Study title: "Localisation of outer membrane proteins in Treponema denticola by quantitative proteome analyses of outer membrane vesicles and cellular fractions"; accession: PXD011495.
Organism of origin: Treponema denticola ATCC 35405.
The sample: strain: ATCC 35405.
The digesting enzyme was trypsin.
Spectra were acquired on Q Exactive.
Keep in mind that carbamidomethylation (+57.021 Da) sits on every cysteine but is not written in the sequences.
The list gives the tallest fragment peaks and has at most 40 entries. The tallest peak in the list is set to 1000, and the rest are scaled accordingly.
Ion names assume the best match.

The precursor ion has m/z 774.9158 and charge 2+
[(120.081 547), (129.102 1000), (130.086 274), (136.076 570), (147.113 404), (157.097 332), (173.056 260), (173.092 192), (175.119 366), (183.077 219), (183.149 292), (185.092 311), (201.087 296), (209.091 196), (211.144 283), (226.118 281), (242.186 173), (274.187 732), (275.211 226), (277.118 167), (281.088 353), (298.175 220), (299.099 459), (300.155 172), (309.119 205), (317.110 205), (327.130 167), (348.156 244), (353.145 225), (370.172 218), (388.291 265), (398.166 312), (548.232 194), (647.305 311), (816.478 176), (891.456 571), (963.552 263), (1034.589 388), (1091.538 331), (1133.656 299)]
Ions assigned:
129.102 y1-H2O
120.081 imm(F)
299.099 b4-H2O
147.113 y1
1034.589 y9
398.166 b5-H2O
1133.656 y10
130.086 y1-NH3
388.291 y3
963.552 y8
173.056 b2
348.156 internal AFE
275.211 y2
317.110 b4
816.478 y7
300.155 internal AEV
Match: GDGSVVAFEAEVLKK - 99%
Modifications: none
Backbone bonds with an ion: 9 of 14
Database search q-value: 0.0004
Neutral mass: 1547.817 Da